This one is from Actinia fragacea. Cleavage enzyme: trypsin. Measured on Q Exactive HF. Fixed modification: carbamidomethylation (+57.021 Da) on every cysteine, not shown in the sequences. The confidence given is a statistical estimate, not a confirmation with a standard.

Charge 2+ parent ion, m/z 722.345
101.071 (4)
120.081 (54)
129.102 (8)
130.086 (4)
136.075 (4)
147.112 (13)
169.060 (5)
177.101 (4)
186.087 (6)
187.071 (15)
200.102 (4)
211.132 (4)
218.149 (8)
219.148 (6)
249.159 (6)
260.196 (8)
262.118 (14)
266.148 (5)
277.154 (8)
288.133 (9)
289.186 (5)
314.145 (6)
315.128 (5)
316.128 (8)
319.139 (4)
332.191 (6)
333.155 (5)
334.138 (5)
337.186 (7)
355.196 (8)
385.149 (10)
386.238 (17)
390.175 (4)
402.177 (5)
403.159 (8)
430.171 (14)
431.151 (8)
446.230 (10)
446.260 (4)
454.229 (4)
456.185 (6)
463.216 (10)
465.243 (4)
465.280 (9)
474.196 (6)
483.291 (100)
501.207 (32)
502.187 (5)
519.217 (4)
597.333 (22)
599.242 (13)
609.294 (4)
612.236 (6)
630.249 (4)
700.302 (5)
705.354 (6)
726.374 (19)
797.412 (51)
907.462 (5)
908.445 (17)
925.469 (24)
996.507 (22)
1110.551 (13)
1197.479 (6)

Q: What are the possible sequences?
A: EGFNAQAENPPAAK, very high, 99%

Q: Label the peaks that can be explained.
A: 483.291 = y5, 120.081 = imm F, 797.412 = y8, 501.207 = b5-18, 925.469 = y9, 996.507 = y10, 597.333 = y6, 726.374 = y7, 386.238 = y4, 908.445 = y9-17, 187.071 = b2, 262.118 = FN internal, 430.171 = b4-18, 1110.551 = y11, 147.112 = y1, 431.151 = b4-17, 218.149 = y2, 129.102 = y1-18, 316.128 = b3-18, 337.186 = PPAA internal, 186.087 = NA internal, 314.145 = NAQ internal, 334.138 = b3, 333.155 = FNA internal, 289.186 = y3, 907.462 = y9-18, 700.302 = b7-18, 315.128 = AEN internal, 502.187 = b5-17, 266.148 = PPA internal, 169.060 = b2-18, 130.086 = y1-17, 630.249 = b6-17, 319.139 = GFN internal, 519.217 = b5, 101.071 = imm Q, 454.229 = y9-18^2, 200.102 = AQ internal, 390.175 = GFNA internal

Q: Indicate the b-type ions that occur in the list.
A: b2, b3 and b5.

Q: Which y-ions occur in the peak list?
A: y1, y2, y3, y4, y5, y6, y7, y8, y9, y10 and y11.